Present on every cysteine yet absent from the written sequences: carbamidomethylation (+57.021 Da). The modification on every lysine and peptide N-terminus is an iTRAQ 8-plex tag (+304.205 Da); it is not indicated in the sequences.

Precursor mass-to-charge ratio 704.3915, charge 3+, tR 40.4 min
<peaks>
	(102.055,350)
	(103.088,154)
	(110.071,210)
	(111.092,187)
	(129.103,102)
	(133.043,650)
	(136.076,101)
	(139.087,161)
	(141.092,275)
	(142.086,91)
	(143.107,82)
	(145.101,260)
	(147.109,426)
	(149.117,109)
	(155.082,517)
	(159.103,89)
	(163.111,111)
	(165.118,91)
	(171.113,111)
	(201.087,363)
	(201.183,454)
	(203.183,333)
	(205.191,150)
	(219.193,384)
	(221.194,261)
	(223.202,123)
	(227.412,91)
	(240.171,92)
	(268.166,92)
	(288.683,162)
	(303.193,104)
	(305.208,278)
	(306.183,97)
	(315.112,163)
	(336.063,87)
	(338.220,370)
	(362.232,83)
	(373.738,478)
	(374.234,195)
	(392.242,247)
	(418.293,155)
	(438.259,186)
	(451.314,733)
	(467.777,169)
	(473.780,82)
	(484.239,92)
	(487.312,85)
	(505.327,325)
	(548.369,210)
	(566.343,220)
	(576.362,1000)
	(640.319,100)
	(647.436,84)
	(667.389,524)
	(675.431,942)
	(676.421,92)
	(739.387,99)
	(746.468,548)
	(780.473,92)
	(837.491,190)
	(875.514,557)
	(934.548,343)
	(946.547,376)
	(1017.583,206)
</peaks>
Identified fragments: {"451.314": "y1", "566.343": "y2", "667.389": "y3", "780.473": "y4", "837.491": "y5", "934.548": "y6", "467.777": "y6++", "392.242": "b1", "505.327": "b2", "576.362": "b3", "675.431": "b4", "746.468": "b5", "875.514": "b6", "946.547": "b7", "1017.583": "b8", "487.312": "b2-H2O", "548.369": "a3", "647.436": "a4", "155.082": "PG internal", "171.113": "AV internal", "201.087": "AE internal", "268.166": "PGI internal", "315.112": "CPG internal", "484.239": "PGITD internal", "102.055": "imm(E)", "133.043": "imm(C(cam))", "305.208": "tag ion"}
Ranking:
#1 SIAVAEAACPGITDK: firm
Bond coverage: 14 of 14 | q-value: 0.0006 | Observed mass: 2110.153 Da | Order not shown by the fragments: none

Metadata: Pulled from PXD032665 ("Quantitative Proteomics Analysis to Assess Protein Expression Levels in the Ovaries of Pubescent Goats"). The sample was sourced from Capra hircus. Recorded for this sample: strain: Anhui white goat; material: ovary; itraq mix: prepubertal and pubertal ovaries. The digest was prepared with trypsin. Mass spectrometer used: Q Exactive HF.